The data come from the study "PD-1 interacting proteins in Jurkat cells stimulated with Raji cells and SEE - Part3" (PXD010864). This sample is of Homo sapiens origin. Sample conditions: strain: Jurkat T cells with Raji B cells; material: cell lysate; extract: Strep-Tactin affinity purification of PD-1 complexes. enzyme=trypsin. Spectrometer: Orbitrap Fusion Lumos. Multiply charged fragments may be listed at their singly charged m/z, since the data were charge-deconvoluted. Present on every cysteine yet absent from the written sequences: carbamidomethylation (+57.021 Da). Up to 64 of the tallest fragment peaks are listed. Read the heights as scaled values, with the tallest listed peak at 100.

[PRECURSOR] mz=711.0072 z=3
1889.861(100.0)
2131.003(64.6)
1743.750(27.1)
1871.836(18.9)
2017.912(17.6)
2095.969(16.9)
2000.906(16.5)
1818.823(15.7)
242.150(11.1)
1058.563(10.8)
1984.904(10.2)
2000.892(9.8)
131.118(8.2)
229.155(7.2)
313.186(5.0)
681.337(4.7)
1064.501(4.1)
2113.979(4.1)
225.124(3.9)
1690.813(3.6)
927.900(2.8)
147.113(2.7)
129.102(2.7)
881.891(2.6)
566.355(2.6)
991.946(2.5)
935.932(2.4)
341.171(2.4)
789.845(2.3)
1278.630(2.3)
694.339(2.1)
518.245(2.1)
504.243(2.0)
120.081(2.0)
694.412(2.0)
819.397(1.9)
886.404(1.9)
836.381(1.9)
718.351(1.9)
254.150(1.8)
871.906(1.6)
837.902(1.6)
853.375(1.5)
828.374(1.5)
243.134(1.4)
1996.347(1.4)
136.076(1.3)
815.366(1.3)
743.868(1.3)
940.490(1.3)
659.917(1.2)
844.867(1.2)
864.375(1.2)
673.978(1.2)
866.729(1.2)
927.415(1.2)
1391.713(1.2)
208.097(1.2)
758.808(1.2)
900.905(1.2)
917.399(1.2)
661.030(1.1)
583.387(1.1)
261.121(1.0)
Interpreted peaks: immonium F 120.081; y1-H2O 129.102; y1 147.113; b2-NH3 225.124; b2 242.150; internal LE 243.134; b3 313.186; y7 836.381; y14-NH3++ 844.867; y14++ 853.375; y15-H2O++ 900.905; y15 1818.823; y16-H2O 1871.836; y16 1889.861; b17 1984.904; y17-NH3 2000.892; y17 2017.912; precursor 2131.003
Candidate: LQALQSQVEFLEQSMVDK + a calcium ion in place of two protons (+37.947 Da) (site open) 40%
Observed mass: 2130.000 Da